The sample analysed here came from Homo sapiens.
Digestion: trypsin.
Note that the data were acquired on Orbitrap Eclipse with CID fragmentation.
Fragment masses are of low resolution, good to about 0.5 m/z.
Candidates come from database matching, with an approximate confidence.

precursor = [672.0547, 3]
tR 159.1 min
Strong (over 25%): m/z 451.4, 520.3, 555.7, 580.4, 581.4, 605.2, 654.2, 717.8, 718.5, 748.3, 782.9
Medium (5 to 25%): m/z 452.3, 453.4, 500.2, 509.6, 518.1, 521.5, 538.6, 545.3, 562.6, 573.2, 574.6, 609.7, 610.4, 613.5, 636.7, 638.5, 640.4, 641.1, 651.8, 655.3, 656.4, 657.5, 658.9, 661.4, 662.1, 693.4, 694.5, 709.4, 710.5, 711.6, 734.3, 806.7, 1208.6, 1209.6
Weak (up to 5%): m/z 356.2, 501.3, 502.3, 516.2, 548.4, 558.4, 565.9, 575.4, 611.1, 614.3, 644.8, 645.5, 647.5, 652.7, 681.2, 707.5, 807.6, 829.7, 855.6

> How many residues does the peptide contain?
13 amino acid residues.

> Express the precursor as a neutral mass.
2013.142 Da, where the mass equals 3 times (m/z − 1.00728).

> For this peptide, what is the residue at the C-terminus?
Lysine, K.

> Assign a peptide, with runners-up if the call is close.
(tmtpro)-SFGLPGDMVLLEK(tmtpro) (prob. 99%)

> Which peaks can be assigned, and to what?
y1 at 451.4 | y1 iso1 at 452.3 | b8²⁺ at 555.7 | y2 at 580.4 | y8²⁺ or b9²⁺ at 605.2 | b10²⁺ at 661.4 | y3 at 693.4 | y3 iso1 at 694.5 | b4 at 709.4 | b11²⁺ at 717.8 | b12²⁺ at 782.9 | b9 or y8 at 1208.6